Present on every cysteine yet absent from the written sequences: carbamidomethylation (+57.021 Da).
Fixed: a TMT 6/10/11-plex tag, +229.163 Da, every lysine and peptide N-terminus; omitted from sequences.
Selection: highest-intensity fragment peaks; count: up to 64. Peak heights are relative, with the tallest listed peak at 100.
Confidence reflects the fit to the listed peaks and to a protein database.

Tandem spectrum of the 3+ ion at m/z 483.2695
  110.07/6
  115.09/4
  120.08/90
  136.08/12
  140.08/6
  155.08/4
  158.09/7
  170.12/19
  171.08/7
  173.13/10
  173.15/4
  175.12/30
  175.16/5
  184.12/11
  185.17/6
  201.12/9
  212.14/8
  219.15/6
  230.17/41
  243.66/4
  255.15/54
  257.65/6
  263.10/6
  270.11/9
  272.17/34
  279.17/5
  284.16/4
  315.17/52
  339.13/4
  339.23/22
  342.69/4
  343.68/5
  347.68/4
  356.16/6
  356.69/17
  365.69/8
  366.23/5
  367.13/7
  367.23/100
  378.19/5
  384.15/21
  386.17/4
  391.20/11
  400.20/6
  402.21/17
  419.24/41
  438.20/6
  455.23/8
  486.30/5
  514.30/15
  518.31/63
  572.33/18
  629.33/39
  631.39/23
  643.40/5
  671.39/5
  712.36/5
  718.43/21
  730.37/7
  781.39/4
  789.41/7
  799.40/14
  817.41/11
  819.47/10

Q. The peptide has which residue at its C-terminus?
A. Arginine, symbol R.

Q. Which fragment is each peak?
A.
ion	m/z
immonium H	110.07
immonium F	120.08
y1-NH3	158.09
int. SL-CO	173.13
y1	175.12
b1^2+	184.12
int. SL	201.12
cleaved tag	230.17
y2-NH3	255.15
b2^2+	257.65
int. FN(deam)	263.10
y2	272.17
b3^2+	315.17
a1	339.23
b4-H2O^2+	356.69
b4^2+	365.69
b1	367.23
b5-H2O^2+	400.20
y3-NH3	402.21
y3	419.24
a2	486.30
b2	514.30
y4	518.31
b3	629.33
y5	631.39
b4-H2O	712.36
y6	718.43
b4	730.37
a5	789.41
b5-H2O	799.40
b5	817.41
y7	819.47

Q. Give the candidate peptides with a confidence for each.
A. HFN(deam)TSLVFPR
Confidence: 99%